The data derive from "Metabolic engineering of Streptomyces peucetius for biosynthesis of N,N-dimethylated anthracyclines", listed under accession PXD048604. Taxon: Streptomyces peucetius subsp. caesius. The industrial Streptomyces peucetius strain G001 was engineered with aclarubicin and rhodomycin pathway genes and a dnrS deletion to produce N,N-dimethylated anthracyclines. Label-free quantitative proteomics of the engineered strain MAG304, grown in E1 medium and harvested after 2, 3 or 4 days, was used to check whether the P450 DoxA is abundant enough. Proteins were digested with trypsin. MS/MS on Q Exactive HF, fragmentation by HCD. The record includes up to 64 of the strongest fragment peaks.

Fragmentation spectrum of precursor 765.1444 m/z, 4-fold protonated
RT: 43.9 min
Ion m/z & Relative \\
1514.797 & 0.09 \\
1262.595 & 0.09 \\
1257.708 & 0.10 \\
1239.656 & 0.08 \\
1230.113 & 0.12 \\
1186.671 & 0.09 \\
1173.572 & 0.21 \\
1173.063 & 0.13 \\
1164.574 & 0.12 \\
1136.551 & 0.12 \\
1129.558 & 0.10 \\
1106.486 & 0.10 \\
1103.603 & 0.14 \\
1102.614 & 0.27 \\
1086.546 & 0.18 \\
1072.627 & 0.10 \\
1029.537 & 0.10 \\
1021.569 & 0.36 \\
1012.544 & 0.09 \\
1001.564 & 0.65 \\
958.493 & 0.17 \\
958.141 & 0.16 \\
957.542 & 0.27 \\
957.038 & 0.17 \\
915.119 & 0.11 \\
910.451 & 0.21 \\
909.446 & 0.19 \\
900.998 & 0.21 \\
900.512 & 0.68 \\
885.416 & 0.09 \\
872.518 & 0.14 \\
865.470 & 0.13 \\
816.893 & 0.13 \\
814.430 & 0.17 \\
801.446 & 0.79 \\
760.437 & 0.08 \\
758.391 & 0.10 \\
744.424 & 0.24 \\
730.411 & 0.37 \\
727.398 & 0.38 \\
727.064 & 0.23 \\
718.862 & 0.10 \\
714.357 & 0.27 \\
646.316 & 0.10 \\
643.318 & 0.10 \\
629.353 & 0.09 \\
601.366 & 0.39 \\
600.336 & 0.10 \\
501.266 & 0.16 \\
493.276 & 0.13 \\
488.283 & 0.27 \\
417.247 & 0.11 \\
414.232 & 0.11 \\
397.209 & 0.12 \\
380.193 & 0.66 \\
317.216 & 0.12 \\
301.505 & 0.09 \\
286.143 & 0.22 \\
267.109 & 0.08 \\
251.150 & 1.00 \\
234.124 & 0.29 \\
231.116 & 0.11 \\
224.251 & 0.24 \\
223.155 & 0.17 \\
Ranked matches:
1. SVKGEVISSTFDRPAEDHTTVAELAIER (confidence 0.99)
Modified residues: none | Chemical formula: C131H213N37O47 | Matched intensity: 35% | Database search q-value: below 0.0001 | Protein: Transcription termination factor Rho (rho, A0ABY6IBZ3) | Protein positions: 480-507 | Organism: Streptomyces peucetius | Precursor neutral mass: 3056.548 Da
Annotation:
414.232 internal VKGE
417.247 y3+
488.283 y4+
501.266 b5+
600.336 b6+
601.366 y5+
730.411 y6+
801.446 y7+
900.512 y8+
915.119 y25+++
1001.564 y9+
1102.614 y10+
1129.558 y20++
1164.574 b22++
1173.063 y21++
1173.572 y21++ isotope
1239.656 y11+
Probably mixed in: IHEIATIEQANSIKGQLEAVK, 3+, precursor 764.76. Ions: b2+ 251.150, y3+ 317.216, b3+ 380.193, b4+ 493.276, y7+ 744.424, y8+ 872.518, y11+ 1186.671, y12+ 1257.708